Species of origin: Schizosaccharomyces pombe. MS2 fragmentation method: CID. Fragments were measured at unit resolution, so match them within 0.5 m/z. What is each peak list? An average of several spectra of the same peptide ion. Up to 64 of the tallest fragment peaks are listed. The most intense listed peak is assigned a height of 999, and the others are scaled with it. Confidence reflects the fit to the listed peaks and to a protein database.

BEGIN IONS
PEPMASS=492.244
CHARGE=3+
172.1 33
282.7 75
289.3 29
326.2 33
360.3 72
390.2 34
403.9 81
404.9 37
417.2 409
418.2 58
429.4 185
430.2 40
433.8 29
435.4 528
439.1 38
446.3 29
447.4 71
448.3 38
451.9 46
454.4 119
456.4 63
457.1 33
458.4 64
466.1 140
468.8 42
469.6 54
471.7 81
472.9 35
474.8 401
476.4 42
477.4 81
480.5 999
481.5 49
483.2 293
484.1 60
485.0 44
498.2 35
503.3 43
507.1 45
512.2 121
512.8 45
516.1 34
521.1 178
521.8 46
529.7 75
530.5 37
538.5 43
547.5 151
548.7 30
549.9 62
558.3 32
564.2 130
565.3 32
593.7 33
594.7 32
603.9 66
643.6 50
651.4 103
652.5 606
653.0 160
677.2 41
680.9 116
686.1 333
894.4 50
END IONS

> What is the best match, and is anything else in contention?
1. NGPIFHGTSFGANR, 0.99

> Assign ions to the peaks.
289.3 -> y2, 360.3 -> y3, 417.2 -> y4, 564.2 -> y5, 651.4 -> y6, 547.5 -> y10 2+, 603.9 -> y11 2+, 652.5 -> y12 2+, 435.4 -> y12 3+, 680.9 -> y13 2+, 454.4 -> y13 3+, 172.1 -> b2, 456.4 -> b9 2+, 558.3 -> b11 2+, 512.2 -> b5-NH3, 403.9 -> b8-H2O 2+, 521.1 -> b10-H2O 2+, 418.2 -> y4 iso1, 565.3 -> y5 iso1

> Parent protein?
Carbamoyl phosphate synthase arginine-specific small chain (arg5, O60060), residues 52 to 65.